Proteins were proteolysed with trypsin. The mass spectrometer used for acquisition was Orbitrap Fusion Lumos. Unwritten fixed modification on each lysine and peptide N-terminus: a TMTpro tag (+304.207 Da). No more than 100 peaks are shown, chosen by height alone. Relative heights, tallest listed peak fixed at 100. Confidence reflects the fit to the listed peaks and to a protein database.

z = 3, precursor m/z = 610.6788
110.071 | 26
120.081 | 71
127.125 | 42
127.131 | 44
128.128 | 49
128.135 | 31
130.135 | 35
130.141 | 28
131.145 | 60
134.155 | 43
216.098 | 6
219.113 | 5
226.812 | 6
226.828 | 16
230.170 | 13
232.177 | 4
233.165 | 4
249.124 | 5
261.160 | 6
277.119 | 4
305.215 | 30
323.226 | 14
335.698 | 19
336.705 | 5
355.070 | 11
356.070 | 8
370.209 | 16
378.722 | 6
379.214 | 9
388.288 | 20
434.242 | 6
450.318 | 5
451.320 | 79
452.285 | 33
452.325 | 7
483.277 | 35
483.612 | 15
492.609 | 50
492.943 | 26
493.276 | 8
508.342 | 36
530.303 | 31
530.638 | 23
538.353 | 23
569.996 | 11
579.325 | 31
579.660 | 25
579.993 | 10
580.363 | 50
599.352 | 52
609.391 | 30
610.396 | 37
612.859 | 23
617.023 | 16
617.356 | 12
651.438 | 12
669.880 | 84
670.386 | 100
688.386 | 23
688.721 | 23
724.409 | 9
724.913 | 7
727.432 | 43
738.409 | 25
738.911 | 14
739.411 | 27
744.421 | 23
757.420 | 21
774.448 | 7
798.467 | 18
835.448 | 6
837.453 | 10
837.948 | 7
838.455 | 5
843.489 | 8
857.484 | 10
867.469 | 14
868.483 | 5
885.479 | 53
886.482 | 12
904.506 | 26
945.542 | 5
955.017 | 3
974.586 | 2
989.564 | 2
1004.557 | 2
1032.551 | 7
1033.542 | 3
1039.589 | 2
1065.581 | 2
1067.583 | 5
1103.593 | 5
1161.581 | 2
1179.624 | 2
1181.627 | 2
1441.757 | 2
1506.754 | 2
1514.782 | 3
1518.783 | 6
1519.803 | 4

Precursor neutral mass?
Take the m/z, subtract 1.00728, multiply what remains by 3, and you get 1829.015 Da.

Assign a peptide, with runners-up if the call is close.
FFASQFAFEK, 0.90

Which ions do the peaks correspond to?
451.320 y1 +K, 580.363 y2 +E, 727.432 y3 +F, 798.467 y4 +A, 945.542 y5 +F, 452.285 b1 +F, 599.352 b2 +F, 670.386 b3 +A, 757.420 b4 +S, 885.479 b5 +Q, 1032.551 b6 +F, 1103.593 b7 +A, 739.411 b4-H2O, 867.469 b5-H2O, 857.484 a5, 1004.557 a6, 216.098 int. SQ, 219.113 int. FA, 249.124 int. FE-CO, 277.119 int. FE, 120.081 immonium F, 305.215 whole tag, 127.125 reporter, 127.131 reporter, 128.128 reporter, 128.135 reporter, 130.135 reporter, 130.141 reporter, 131.145 reporter, 134.155 reporter, 452.325 y1 isotope, 886.482 b5 isotope

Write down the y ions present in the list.
y1, y2, y3, y4 and y5.

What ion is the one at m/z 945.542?
m/z: 945.542 | Ion: y5 | Description: the last 5 residues (FAFEK), charge 1+

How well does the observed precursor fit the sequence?
Theoretical m/z 610.6742; mass error +7.5 ppm.